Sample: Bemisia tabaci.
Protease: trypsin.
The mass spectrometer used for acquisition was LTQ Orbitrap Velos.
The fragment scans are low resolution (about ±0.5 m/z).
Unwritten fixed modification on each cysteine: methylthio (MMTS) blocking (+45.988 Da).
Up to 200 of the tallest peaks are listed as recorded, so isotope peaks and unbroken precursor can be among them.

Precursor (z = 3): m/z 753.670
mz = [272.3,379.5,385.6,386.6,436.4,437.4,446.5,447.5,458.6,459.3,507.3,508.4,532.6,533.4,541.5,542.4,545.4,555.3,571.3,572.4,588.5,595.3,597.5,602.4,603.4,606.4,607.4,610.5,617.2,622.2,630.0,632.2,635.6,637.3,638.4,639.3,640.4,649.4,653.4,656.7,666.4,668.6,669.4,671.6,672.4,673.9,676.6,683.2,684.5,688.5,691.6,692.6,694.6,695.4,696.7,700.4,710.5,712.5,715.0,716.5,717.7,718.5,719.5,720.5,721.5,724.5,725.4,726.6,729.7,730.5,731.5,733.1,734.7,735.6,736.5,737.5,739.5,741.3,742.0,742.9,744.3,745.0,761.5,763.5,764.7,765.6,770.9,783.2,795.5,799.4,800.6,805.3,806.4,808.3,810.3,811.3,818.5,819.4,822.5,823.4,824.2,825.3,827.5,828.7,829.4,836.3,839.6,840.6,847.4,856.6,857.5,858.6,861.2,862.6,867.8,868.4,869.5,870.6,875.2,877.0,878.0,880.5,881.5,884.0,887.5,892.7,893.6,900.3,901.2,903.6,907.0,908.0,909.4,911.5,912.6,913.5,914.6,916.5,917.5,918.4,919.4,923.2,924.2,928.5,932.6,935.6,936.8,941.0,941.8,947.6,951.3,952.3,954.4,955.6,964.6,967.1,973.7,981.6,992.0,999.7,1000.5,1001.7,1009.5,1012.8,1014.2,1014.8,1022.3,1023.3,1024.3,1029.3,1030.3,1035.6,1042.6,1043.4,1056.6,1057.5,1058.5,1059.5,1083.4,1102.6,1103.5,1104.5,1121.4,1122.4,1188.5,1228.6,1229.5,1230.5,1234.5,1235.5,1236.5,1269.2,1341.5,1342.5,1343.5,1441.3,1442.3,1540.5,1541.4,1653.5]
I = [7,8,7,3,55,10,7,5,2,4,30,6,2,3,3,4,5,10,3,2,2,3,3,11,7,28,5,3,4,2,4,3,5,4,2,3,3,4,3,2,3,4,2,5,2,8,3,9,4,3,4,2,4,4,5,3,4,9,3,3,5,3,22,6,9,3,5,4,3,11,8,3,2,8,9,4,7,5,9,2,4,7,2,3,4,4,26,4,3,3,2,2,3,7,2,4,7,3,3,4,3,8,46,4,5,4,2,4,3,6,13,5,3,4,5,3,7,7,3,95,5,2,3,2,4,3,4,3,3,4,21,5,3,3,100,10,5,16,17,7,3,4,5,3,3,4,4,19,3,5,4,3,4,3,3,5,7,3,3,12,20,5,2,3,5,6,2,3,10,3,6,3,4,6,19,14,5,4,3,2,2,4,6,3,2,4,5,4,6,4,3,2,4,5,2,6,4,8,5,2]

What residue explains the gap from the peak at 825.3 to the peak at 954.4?
Gap of 129.1 observed, consistent with residue mass 129.0 for glutamate (E).

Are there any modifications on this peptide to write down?
No reportable modification.

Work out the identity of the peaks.
y3 +FGR 379.5; y4 +G 436.4; y5 +A 507.3; y6 +V 606.4; y7 +L 719.5; y9 +EV 947.6; b7 825.3; b8 +E 954.4; b9 +E 1083.4; b12++ +NDE 721.5; b13 +V 1540.5; b13++ 770.9; b14++ +L 827.5; b15++ +V 877.0; b16++ +A 912.6; b17++ +G 941.0; b12-H2O++ or b6 712.5; y4 13C 437.4; y5 13C 508.4; y6 13C 607.4; y7 13C 720.5; b13 13C 1541.4

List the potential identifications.
DGCLNYIEENDEVLVAGFGR
Certainty: very high

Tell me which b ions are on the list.
b7, b8, b9, b12, b13, b14, b15, b16 and b17.

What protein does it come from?
Small ribosomal subunit protein uS12 (BEMITA_LOCUS3373, A0A9P0F0S1), residues 88 to 107.

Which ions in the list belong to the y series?
y3, y4, y5, y6, y7 and y9.

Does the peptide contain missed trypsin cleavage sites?
No.